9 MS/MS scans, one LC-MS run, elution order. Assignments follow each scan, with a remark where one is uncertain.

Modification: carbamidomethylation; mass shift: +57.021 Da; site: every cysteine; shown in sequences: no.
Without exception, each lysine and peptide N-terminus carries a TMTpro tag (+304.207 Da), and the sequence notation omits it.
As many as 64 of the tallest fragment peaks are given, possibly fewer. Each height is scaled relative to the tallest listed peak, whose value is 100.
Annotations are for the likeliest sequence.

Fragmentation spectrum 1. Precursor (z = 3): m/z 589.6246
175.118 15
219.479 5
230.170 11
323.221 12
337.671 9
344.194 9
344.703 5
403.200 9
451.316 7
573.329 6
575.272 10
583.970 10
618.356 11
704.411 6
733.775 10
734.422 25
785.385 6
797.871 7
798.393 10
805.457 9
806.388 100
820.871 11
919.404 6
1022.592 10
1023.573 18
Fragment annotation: no assignments
Peptide call: not identified

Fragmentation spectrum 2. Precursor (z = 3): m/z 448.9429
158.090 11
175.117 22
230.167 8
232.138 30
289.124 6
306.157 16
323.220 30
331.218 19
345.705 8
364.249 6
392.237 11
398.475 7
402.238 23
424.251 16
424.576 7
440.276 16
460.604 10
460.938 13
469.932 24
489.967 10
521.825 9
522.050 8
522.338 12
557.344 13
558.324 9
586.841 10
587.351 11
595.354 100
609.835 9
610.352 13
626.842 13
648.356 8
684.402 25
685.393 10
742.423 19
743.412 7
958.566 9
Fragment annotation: [(175.117, "y1"), (232.138, "y2"), (587.351, "y5"), (684.402, "y6"), (392.237, "b1"), (331.218, "b3++"), (557.344, "b7++"), (158.090, "y1-NH3"), (364.249, "a1")]
Peptide call: SIRPLLEGR
Chance of being right: 60%

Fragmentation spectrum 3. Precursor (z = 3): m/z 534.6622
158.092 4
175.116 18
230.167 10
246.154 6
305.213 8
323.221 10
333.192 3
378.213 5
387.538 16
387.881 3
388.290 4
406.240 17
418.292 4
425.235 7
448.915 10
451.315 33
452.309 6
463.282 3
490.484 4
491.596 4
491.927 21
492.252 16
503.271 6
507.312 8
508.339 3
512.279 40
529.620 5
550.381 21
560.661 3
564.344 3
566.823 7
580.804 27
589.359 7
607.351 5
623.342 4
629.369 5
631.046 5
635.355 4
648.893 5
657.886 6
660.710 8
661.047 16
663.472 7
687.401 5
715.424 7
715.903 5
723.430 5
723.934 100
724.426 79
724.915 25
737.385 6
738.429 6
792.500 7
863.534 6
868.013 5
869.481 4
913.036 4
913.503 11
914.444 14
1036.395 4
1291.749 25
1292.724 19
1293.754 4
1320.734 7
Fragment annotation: no assignments
Peptide call: no reliable match

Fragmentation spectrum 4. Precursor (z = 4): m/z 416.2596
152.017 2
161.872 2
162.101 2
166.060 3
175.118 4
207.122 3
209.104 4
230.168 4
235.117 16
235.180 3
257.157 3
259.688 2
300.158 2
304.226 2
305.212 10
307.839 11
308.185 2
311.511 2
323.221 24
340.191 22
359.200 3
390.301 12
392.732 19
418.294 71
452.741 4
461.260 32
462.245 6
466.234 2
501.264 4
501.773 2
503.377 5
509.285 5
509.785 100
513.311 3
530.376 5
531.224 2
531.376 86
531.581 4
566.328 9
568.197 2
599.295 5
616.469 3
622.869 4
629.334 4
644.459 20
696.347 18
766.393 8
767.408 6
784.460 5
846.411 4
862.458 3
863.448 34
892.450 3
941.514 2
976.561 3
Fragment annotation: no assignments
Peptide call: no confident match

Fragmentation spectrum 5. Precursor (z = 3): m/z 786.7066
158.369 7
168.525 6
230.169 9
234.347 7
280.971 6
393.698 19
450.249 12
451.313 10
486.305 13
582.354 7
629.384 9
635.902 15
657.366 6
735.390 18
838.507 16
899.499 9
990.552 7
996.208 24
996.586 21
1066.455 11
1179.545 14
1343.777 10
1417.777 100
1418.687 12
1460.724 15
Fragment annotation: no assignments
Peptide call: unknown

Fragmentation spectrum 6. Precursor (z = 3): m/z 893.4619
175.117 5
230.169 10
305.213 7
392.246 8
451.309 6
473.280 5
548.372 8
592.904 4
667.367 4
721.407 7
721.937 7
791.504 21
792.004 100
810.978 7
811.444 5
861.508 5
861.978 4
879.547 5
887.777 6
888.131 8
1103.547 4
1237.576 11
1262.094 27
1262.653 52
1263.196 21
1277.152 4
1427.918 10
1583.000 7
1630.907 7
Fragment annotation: [(175.117, "y1"), (473.280, "y4"), (1237.576, "y10"), (667.367, "b3"), (721.407, "b7++"), (1103.547, "b13++"), (887.777, "parent-NH3+++"), (305.213, "cleaved tag")]
Peptide call: TFNIKNDFTEEEEAQVR
Chance of being right: 75%

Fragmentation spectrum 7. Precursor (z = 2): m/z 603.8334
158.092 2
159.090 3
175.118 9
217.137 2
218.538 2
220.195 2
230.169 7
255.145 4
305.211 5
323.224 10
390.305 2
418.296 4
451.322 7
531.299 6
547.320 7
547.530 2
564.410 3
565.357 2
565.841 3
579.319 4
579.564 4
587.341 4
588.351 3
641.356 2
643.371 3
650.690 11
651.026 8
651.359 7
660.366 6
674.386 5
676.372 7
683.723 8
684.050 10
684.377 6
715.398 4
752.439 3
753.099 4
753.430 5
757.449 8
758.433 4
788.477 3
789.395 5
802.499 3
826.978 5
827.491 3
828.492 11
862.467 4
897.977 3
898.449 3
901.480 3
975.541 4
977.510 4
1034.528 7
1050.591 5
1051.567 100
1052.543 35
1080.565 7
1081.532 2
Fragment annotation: [(175.118, "y1"), (531.299, "y4"), (789.395, "y6"), (418.296, "b1"), (676.372, "b3"), (862.467, "b4"), (975.541, "b5"), (158.092, "y1-NH3"), (390.305, "a1"), (159.090, "W immonium"), (305.211, "cleaved tag")]
Peptide call: LEEWLGR
Chance of being right: 65%

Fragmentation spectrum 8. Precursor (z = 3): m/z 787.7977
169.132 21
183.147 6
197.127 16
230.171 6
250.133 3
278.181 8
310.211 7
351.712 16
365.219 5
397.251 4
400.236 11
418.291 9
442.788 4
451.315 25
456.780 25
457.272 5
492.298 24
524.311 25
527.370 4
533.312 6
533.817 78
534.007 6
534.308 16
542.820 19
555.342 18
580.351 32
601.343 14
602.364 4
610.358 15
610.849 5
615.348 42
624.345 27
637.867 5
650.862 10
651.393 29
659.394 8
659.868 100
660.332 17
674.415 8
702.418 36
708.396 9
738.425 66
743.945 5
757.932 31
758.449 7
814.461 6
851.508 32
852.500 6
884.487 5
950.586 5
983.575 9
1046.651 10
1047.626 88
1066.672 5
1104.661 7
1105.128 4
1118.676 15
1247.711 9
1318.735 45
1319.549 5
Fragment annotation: no assignments
Peptide call: none found

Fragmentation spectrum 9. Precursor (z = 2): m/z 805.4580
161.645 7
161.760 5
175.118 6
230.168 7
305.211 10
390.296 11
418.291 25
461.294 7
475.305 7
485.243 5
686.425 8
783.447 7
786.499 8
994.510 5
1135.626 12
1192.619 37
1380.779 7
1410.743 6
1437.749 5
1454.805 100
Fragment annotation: [(175.118, "y1"), (485.243, "y3"), (1135.626, "y9"), (1192.619, "y10"), (418.291, "b1"), (786.499, "b5"), (390.296, "a1"), (305.211, "cleaved tag")]
Peptide call: IGPITPLEFYR
Chance of being right: 85%

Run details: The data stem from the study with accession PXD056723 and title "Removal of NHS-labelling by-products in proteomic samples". Species in the dataset: Homo sapiens and Bos taurus. Proteins were digested with trypsin. Data were collected with HCD fragmentation on Orbitrap Ascend.